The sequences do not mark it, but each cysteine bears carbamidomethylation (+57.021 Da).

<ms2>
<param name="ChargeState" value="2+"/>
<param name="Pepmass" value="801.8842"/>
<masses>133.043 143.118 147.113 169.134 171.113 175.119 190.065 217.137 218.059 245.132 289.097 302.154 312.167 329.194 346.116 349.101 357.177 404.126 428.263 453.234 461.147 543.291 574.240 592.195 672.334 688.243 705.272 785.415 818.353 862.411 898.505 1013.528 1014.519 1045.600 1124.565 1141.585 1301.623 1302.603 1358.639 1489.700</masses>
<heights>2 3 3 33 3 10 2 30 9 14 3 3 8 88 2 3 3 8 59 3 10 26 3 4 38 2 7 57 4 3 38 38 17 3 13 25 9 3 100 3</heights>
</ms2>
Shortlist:
- LMGCQDLLEDVPGR, probability 0.99
Mods: only the fixed ones
Molecular formula: C66H111N19O23S2
Calculated mass: 1601.7542 Da
Mass error: -0.2 ppm
Matched intensity: 88%
Residues the ladder does not order: L1-M2, P12-G13
Ion assignments: 1358.639 (y(12)), 329.194 (y(3)), 428.263 (y(4)), 785.415 (y(7)), 898.505 (y(8)), 1013.528 (y(9)), 672.334 (y(6)), 217.137 (a(2)), 543.291 (y(5)), 1141.585 (y(10)), 245.132 (b(2)), 1124.565 (y(10)-NH3), 175.119 (y(1)), 461.147 (internal GCQD), 218.059 (internal GC), 1301.623 (y(11)), 404.126 (internal CQD), 312.167 (y(3)-NH3), 705.272 (b(6)), 818.353 (b(7)), 349.101 (internal MGC), 357.177 (internal QDL), 302.154 (b(3)), 289.097 (internal CQ), 190.065 (internal GC-CO), 133.043 (imm. C(cam)), 688.243 (b(6)-NH3), 346.116 (internal GCQ)

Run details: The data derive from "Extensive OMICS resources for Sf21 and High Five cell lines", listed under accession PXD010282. Organisms in this study: Spodoptera frugiperda and Trichoplusia ni. The proteins were cleaved with trypsin. The software merged each recognised isotope cluster into one peak at charge 1.